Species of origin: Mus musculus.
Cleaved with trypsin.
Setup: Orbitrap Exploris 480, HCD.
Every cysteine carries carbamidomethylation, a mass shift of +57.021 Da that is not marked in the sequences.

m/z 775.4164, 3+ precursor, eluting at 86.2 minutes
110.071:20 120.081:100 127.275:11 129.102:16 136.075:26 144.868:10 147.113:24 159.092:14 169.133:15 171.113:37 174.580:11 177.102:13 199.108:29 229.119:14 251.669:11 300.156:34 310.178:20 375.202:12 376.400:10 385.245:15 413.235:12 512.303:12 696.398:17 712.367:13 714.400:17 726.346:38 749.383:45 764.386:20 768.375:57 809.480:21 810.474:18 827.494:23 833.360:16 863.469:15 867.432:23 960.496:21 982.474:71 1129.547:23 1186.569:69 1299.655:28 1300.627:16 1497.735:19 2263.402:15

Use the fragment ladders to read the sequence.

The precursor at m/z 775.4164 with charge 3+ has a neutral mass of 2323.227 Da.

y ladder from the C-terminus, baseline water + proton = 19.018:
y1 147.113: +128.095 = K
y2 310.178: +163.065 = Y
y(n) 768.375: +458.197 = a stretch of undetermined residues
y(n) 867.432: +99.057 = V
y(n) 982.474: +115.042 = perhaps D
y(n) 1129.547: +147.073 = F
y(n) 1186.569: +57.022 = G
y(n) 1299.655: +113.086 = L/I
End of the y ladder to MH+: 1024.58 = a stretch of undetermined residues

In the b series, reading runs from the N-terminus and begins at a proton (1.007):
b2 171.113: +170.106 = a mass that would fit A + V, or G + L/I
b3 300.156: +129.043 = E
b4 413.235: +113.079 = L/I
b5 512.303: +99.068 = V
b7 714.400: +202.097 = a mass that would fit A + M, or T + T
b8 827.494: +113.094 = L/I

From b 827.494, y 1299.655 and the neutral mass: 198.09 = a mass that would fit P + T

So far the sequence reads (170.106 Da)ELV(202.097 Da)L(198.09 Da)LGF(115.042 Da)V(458.197 Da)YK, with masses in place of the unread parts. L is written for L/I.

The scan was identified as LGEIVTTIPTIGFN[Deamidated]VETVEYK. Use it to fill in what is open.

170.106 Da is LG, whose residues add up to 170.106.
202.097 Da is TT, whose residues add up to 202.095.
198.09 Da is PT, whose residues add up to 198.100.
115.042 Da is N[Deamidated], whose residues add up to 115.027.
458.197 Da is ETVE, whose residues add up to 458.201.
Whole peptide: calculated 2323.220 Da, measured 2323.227.

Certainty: 99%
Peaks accounted for: 147.113 is y1 | 310.178 is y2 | 768.375 is y6 | 867.432 is y7 | 982.474 is y8 | 1129.547 is y9 | 1186.569 is y10 | 1299.655 is y11 | 1497.735 is y13 | 749.383 is y13++ | 171.113 is b2 | 300.156 is b3 | 413.235 is b4 | 512.303 is b5 | 714.400 is b7 | 827.494 is b8 | 129.102 is y1-H2O | 696.398 is b7-H2O | 809.480 is b8-H2O | 385.245 is a4 | 199.108 is int(PT) | 229.119 is int(VE) | 120.081 is immonium F | 136.075 is immonium Y